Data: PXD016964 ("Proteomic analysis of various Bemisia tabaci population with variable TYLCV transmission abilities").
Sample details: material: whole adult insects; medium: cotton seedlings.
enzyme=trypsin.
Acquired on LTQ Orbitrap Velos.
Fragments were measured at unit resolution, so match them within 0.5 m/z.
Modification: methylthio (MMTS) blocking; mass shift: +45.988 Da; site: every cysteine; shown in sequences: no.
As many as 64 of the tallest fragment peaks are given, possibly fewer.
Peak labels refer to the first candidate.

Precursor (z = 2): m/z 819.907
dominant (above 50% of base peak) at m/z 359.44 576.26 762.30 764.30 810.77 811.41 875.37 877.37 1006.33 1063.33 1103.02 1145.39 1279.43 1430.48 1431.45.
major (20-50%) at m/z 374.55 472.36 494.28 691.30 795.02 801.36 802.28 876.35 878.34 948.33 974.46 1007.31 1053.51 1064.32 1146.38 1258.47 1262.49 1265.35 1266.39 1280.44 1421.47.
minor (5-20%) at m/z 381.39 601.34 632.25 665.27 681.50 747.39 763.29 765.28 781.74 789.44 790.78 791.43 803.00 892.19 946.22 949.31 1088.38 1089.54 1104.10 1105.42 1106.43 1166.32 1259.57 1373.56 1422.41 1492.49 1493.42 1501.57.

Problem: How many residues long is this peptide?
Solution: The peptide has 17 residues.

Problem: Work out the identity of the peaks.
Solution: {"494.28": "b5", "576.26": "y6", "665.27": "b7", "691.30": "y7", "762.30": "y8", "763.29": "y8 M+1", "764.30": "b8", "765.28": "b8 M+1", "810.77": "precursor-H2O(2+)", "875.37": "y9", "876.35": "y9 M+1", "877.37": "b9", "878.34": "b9 M+1", "948.33": "b10", "949.31": "b10 M+1", "974.46": "y10", "1063.33": "b11", "1064.32": "b11 M+1", "1088.38": "y11", "1089.54": "y11 M+1", "1145.39": "y12", "1146.38": "y12 M+1", "1258.47": "y13", "1259.57": "y13 M+1", "1265.35": "b13", "1266.39": "b13 M+1", "1373.56": "y14", "1421.47": "b15", "1422.41": "b15 M+1", "1430.48": "y15", "1431.45": "y15 M+1", "1492.49": "b16", "1493.42": "b16 M+1", "1501.57": "y16"}

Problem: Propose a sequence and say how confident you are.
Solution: HAGDLGNVIADSDGVAK
Est. probability: 0.99
Other candidates: none close

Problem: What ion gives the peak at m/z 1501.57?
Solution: Assignment for m/z 1501.57: y16, i.e. the last 16 residues (AGDLGNVIADSDGVAK), charge 1+.